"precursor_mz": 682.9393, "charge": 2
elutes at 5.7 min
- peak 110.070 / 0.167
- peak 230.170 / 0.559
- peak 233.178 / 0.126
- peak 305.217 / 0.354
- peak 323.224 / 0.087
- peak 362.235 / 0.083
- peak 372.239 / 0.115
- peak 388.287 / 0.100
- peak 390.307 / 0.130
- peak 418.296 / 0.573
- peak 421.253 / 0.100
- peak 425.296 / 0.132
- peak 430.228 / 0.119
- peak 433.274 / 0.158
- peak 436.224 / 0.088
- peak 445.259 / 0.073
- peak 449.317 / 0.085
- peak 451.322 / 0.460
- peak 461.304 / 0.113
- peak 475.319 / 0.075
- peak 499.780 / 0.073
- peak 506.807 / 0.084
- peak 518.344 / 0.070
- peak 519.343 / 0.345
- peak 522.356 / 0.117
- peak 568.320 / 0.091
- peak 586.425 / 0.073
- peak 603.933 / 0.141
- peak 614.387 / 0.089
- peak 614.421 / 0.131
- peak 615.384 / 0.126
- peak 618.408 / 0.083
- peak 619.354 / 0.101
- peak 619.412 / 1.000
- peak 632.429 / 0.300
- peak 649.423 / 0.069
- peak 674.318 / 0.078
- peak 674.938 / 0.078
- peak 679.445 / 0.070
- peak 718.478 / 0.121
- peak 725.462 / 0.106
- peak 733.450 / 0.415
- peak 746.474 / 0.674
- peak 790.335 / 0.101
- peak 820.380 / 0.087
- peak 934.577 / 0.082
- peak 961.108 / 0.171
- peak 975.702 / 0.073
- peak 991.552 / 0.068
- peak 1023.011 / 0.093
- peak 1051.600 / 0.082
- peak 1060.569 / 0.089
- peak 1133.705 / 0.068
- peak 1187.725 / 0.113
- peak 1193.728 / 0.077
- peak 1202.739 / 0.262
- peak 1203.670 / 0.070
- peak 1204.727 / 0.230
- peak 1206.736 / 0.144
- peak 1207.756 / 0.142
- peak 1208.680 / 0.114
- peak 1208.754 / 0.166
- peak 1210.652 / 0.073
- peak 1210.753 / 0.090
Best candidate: (+304.21)-LTINPAK(+304.21) 0.99
Modifications: a TMTpro tag on the N-terminus and a TMTpro tag on K7; Chemical formula: C50[13C]14H111N11[15N]4O16; Precursor mass error: -3.2 ppm; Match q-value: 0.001; Specificity: one end was not made by the enzyme; Order not fixed by the main ion series: none
Peak annotations:
- 451.322: y(1)
- 522.356: y(2)
- 619.412: y(3)
- 733.450: y(4)
- 418.296: b(1)
- 519.343: b(2)
- 632.429: b(3)
- 746.474: b(4)
- 614.421: b(3)-H2O
- 390.307: a(1)
- 718.478: a(4)

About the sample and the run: The sample originates from Homo sapiens. Sample conditions: run type: fraction series; material: spinal cord tissue; extract: high-pH reversed-phase peptide fraction; fraction: 28. Protease for the digest: trypsin. Recorded with HCD fragmentation (instrument: Orbitrap Astral).